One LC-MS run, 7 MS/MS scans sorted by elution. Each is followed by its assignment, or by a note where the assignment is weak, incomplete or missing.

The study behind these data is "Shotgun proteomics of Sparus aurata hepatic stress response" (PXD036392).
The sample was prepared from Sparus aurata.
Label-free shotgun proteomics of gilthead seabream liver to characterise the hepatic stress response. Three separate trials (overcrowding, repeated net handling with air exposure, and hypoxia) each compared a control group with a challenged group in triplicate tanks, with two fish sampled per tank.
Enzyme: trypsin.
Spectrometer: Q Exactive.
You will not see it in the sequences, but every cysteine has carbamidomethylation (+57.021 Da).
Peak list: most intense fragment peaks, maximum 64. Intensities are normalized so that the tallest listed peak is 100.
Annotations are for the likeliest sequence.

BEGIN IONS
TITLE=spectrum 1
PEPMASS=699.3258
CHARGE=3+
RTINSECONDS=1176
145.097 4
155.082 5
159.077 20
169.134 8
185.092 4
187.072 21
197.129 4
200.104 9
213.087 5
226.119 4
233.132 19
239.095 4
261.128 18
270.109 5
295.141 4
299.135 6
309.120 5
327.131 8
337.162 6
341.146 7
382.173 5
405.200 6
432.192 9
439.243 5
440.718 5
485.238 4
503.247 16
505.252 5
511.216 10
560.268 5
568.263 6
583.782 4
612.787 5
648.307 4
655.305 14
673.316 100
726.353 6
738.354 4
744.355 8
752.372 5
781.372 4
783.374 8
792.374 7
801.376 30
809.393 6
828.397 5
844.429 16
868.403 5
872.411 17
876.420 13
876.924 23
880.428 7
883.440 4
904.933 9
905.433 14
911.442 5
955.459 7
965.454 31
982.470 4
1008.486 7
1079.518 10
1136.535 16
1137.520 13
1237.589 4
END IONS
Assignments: none
Proposed sequence: not identified

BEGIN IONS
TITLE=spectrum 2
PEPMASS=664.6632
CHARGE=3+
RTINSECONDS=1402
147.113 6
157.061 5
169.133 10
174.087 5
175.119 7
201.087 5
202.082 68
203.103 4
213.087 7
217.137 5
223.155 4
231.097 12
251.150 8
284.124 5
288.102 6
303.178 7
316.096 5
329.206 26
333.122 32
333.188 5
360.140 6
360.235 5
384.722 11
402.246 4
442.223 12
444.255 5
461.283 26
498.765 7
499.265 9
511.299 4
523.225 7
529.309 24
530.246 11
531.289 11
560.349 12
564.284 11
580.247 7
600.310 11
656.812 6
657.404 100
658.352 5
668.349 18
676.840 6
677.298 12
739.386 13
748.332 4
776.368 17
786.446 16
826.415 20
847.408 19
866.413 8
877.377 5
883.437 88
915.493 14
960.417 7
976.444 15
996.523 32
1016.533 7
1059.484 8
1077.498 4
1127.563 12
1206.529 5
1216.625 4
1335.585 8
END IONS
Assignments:
  147.113 y1
  201.087 internal-AE
  203.103 internal-ET-CO
  213.087 internal-ET-H2O
  231.097 internal-ET
  329.206 y6 2+
  360.140 internal-ETE
  360.235 y3
  384.722 y7-H2O 2+
  444.255 y4-NH3
  461.283 y4
  511.299 internal-PVTGR
  523.225 b5
  530.246 b11-H2O 2+
  560.349 y5
  564.284 y10-H2O 2+
  580.247 b6
  657.404 y6
  658.352 y12 2+
  677.298 b7
  776.368 b8
  786.446 y7
  847.408 b9
  915.493 y8
  976.444 b10
  1016.533 y9
  1059.484 b11-H2O
  1077.498 b11
  1127.563 y10-H2O
  1206.529 b12
  1216.625 y11
  1335.585 b13
Proposed sequence: VN[+0.9840]GNHGPVAETEEPVTGRK - 85%; alternatively VNGN[+0.9840]HGPVAETEEPVTGRK - 10%
Same sequence; the site is what is uncertain.
Elemental formula: C83H134N26O31
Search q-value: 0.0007

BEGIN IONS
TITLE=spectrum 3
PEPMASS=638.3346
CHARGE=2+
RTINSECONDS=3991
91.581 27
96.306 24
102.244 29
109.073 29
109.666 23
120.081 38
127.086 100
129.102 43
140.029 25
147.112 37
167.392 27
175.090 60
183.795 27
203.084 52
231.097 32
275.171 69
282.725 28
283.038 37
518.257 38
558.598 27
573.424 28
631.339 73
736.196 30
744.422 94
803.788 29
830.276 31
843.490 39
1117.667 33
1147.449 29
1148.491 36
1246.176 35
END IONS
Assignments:
  129.102 y1-H2O
  147.112 y1
  175.090 a2
  203.084 b2
  275.171 y3
  518.257 y5
  631.339 y6
  744.422 y7
  843.490 y8
Proposed sequence: AMTEVLLQN[+0.9840]GAK - 99%
Elemental formula: C54H94N14O19S

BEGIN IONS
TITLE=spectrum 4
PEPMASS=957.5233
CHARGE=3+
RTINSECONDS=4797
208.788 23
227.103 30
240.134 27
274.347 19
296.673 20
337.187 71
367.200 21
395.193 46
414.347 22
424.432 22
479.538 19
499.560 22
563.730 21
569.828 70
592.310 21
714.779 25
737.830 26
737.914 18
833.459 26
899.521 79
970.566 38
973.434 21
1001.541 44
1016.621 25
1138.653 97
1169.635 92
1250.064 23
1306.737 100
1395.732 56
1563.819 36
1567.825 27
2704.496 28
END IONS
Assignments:
  227.103 internal-EP
  240.134 b5-H2O 2+
  337.187 internal-PAPA
  395.193 internal-EPAP
  569.828 y12 2+
  737.914 y16 2+
  833.459 b9
  899.521 y9
  970.566 y10
  1001.541 b11
  1138.653 y12
  1169.635 b13
  1306.737 y14
  1395.732 b15
  1563.819 b17
Proposed sequence: KAEPAPAPAPAPAPEPAPAPAAPAVDLSAVK with an M+1 precursor - 90%
Elemental formula: C131H209N33O39
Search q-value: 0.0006

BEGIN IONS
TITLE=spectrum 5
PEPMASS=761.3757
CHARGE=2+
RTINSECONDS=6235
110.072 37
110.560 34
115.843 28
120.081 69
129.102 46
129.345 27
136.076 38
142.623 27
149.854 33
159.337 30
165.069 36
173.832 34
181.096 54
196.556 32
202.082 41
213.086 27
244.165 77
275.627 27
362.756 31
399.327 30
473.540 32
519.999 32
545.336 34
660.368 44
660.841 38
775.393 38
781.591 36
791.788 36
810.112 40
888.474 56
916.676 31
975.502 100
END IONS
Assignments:
  120.081 immonium F
  202.082 b2
  545.336 y5
  660.368 y6
  660.841 y12 2+
  775.393 y7
  888.474 y8
  975.502 y9
Proposed sequence: SNPTFSLDDISAVR - 90%
Elemental formula: C65H104N18O24
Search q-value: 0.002

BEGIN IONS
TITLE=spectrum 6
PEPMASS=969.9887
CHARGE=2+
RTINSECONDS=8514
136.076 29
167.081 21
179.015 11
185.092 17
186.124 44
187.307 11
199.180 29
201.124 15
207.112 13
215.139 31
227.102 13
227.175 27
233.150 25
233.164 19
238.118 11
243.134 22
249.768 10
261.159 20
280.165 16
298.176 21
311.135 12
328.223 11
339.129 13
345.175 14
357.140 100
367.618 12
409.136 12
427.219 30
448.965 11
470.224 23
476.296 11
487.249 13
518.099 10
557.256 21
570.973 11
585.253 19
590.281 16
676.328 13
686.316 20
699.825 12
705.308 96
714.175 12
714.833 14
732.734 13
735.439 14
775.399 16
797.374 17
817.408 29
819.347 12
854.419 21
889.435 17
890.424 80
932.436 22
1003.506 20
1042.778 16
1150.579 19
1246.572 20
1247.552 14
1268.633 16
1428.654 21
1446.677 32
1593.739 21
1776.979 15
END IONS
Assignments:
  136.076 immonium Y
  186.124 b2
  215.139 y2-H2O
  233.150 y2
  280.165 internal-PSL-H2O
  298.176 internal-PSL
  328.223 y3-H2O
  357.140 internal-DPGS
  427.219 internal-PSLE
  470.224 internal-PGSDL
  557.256 internal-PGSDLS
  590.281 internal-PSLEY
  705.308 internal-PSLEYD
  714.833 b14-H2O 2+
  775.399 b7
  797.374 b15 2+
  890.424 b8
  1246.572 b12
  1428.654 b14-H2O
  1446.677 b14
  1593.739 b15
Proposed sequence: GKPSLEYDPGSDLSFLLT - 90%
Elemental formula: C88H135N19O30
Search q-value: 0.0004

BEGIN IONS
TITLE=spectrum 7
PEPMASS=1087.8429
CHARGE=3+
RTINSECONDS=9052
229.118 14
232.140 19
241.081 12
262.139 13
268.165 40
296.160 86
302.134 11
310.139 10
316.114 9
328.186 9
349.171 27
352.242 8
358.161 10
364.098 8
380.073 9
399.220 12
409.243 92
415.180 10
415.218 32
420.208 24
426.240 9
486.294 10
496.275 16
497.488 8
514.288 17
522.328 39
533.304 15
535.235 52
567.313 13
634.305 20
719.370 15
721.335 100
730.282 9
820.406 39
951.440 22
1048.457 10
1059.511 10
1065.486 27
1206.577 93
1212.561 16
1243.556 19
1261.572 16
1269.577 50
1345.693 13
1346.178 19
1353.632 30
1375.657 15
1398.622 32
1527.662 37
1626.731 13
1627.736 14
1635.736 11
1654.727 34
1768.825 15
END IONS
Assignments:
  229.118 internal-LD
  262.139 y2
  302.134 internal-VDS
  316.114 internal-EEG
  328.186 internal-VLD
  349.171 y3
  358.161 internal-VEE
  399.220 internal-LDVA
  415.180 internal-VEEG
  415.218 b4
  420.208 y4
  486.294 a5
  496.275 b5-H2O
  514.288 b5
  535.235 y5
  567.313 b6-H2O
  634.305 y6
  721.335 y7
  820.406 y8
  951.440 y9
  1048.457 y10-NH3
  1059.511 b11
  1065.486 y10
  1212.561 y11
  1243.556 b13-H2O
  1261.572 b13
  1269.577 y12
  1398.622 y13
  1527.662 y14
  1626.731 y15
  1627.736 y15 iso1
Proposed sequence: SVLDVACGTGVDSIM[+15.9949]LVEEGFNMVSVDASDK with an M+1 precursor - 99%
Elemental formula: C136H222N34O52S3
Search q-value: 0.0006